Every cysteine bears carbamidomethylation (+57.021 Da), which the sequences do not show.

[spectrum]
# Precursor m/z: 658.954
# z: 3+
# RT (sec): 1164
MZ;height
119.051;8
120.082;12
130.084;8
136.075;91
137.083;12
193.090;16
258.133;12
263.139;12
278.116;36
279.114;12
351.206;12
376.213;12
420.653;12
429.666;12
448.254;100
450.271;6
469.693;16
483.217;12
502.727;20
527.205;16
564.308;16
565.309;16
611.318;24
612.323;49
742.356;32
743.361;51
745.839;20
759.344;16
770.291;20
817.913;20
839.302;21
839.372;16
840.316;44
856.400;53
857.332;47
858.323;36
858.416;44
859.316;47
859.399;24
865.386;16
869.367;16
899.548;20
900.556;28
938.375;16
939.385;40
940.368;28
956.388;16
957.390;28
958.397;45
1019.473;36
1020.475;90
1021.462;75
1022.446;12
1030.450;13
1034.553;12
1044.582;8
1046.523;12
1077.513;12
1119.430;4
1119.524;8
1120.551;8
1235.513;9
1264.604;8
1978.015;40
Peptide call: TGHCAADGSVYNMYPGFK
Confidence in the match: 0.99
Also possible: n/a
Mods: only the fixed ones
Calculated monoisotopic mass: 1973.8400 Da
Matched intensity: 33%
Cleavages seen: 9 of 17
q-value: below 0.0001
Residues the ladder does not order: T1-A5, A6-G8, G16-K18
Interpreted peaks:
mz,ion
120.082,imm. F
130.084,y1-NH3
136.075,imm. Y
351.206,y3
448.254,y4
469.693,b10-H2O++
527.205,b5
611.318,y5
742.356,y6
770.291,b8
839.302,b9-H2O
839.372,y7-NH3
856.400,y7
857.332,b9
938.375,b10-H2O
956.388,b10
1019.473,y8
1119.430,b11

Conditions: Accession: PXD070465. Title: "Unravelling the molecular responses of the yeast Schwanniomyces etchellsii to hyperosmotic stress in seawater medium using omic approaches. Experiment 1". Sample details: organism: Schwanniomyces etchellsii; strain: CECT 11406; material: yeast cells. Protease used: trypsin. The instrument was TripleTOF 6600+.